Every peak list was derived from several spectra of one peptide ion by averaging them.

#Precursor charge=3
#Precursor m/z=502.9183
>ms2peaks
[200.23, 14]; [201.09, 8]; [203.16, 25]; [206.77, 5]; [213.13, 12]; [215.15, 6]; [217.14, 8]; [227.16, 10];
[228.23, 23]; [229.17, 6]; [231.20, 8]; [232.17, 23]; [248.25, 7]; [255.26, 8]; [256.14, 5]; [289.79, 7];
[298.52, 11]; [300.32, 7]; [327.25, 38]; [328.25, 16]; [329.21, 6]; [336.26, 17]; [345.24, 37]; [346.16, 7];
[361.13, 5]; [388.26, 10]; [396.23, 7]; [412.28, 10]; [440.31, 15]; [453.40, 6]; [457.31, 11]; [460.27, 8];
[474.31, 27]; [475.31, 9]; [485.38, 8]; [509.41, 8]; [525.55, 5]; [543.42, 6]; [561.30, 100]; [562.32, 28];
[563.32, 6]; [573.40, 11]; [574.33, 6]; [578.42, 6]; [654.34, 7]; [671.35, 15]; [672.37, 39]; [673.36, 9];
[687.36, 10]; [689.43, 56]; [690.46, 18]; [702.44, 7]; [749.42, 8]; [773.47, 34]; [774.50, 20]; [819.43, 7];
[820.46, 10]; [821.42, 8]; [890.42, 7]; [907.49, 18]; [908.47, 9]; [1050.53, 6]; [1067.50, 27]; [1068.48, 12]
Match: VINIC[+57.0215]SMQSELGR (0.99)
Mods: carbamidomethylation on C5; Elemental formula: C61H107N19O21S2; Monoisotopic mass: 1505.7330 Da; Bonds covered: 10 of 12; Protein match: 5-keto-D-gluconate 5-reductase (idnO, P0A9P9); Protein positions: 140-152
Explained peaks: 232.17: y2, 345.24: y3, 474.31: y4, 561.30: y5, 689.43: y6, 820.46: y7, 907.49: y8, 1067.50: y9, 213.13: b2, 327.25: b3, 440.31: b4, 687.36: b6, 215.15: y2-NH3, 457.31: y4-NH3, 543.42: y5-H2O, 671.35: y6-H2O, 672.37: y6-NH3, 890.42: y8-NH3, 412.28: a4, 475.31: y4 isotope, 562.32: y5 isotope, 673.36: y6-NH3 isotope, 690.46: y6 isotope, 908.47: y8 isotope, 1068.48: y9 isotope

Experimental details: The sample analysed here came from Escherichia coli. Peptides were fragmented with HCD. Expect fragment mass errors of up to 0.5 m/z.